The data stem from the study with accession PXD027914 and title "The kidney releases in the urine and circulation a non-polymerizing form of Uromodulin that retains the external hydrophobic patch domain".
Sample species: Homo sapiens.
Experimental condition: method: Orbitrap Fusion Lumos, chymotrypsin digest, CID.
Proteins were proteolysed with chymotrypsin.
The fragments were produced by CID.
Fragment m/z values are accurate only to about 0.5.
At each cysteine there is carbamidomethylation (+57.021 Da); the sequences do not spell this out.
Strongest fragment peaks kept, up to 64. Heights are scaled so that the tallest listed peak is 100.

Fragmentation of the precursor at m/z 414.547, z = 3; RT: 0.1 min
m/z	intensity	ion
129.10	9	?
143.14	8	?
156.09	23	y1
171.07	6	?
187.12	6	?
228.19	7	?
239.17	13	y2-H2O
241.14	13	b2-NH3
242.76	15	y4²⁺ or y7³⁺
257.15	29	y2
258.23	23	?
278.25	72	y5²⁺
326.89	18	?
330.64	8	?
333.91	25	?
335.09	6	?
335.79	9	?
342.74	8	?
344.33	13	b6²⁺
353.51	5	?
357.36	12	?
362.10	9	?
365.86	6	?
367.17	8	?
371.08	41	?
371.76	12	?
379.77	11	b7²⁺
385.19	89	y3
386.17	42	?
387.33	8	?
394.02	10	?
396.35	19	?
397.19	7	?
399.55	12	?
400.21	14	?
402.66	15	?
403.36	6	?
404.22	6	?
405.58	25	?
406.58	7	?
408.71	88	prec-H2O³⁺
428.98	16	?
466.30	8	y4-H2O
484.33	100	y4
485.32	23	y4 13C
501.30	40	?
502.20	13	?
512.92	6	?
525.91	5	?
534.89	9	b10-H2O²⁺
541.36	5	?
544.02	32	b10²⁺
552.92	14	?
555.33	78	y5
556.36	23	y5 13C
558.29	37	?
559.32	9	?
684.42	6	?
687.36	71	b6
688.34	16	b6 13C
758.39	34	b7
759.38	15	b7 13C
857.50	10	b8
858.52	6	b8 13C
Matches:
#1 TREENGAVKTH, 0.99
PTMs: none
Share of listed intensity explained: 59%
Bonds covered: 5 of 10
Protein match: Immunoglobulin mu heavy chain (P0DOX6)
Measured neutral mass: 1240.619 Da
Peptide ends: one end was not made by the enzyme
Order not shown by the fragments: T1-G6